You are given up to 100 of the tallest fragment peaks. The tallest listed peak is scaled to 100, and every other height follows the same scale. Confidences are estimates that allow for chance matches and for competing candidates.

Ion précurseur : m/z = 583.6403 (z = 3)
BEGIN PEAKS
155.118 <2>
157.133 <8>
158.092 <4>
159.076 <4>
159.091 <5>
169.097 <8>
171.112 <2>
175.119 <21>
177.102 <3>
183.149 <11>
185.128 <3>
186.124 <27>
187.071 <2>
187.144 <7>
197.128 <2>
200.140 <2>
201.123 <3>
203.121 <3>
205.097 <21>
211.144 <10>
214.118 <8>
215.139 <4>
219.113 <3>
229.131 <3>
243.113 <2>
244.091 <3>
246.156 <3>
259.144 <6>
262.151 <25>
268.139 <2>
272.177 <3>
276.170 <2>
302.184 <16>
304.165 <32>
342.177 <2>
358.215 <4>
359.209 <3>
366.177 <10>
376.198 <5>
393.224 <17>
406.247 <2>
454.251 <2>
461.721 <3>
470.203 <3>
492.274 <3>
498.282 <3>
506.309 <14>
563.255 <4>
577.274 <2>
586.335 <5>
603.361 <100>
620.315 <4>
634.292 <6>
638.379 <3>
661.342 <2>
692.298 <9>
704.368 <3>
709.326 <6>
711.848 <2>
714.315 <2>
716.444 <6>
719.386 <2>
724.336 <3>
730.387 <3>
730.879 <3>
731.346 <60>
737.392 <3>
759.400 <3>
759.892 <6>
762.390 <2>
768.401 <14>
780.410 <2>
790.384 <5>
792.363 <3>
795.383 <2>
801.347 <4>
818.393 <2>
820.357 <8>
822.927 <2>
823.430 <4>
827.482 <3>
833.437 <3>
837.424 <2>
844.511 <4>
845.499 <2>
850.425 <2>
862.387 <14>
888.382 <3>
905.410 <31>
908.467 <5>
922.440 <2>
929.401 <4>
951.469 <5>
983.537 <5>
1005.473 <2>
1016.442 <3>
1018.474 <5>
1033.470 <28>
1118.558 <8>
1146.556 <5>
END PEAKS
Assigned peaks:
- 175.119: y1
- 246.156: y2
- 393.224: y3
- 506.309: y4
- 603.361: y5
- 302.184: y5^2+
- 716.444: y6
- 844.511: y7
- 704.368: y11^2+
- 768.401: y12^2+
- 214.118: b2
- 342.177: b3
- 498.282: b4
- 661.342: b5
- 790.384: b6
- 905.410: b7
- 1033.470: b8
- 1146.556: b9
- 158.092: y1-NH3
- 229.131: y2-NH3
- 376.198: y3-NH3
- 586.335: y5-NH3
- 827.482: y7-NH3
- 759.400: y12-H2O^2+
- 759.892: y12-NH3^2+
- 888.382: b7-NH3
- 1016.442: b8-NH3
- 186.124: a2
- 762.390: a6
- 1005.473: a8
- 1118.558: a9
- 183.149: int. LP-CO
- 211.144: int. LP
- 219.113: int. FA
- 244.091: int. DQ
- 577.274: int. QRYE
Best match: NVQRYEDQLPLFAR (99%)
PTMs: none
Backbone bonds with an ion: 12 of 13
Measured neutral mass: 1747.899 Da

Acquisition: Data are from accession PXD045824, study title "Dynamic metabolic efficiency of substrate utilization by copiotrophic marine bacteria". The study covers Alteromonas macleodii and Ruegeria pomeroyi DSS-3. Sample conditions: strain: DSS-3; material: cells; medium: glucose + acetate. Enzyme: trypsin. The instrument was Orbitrap Fusion.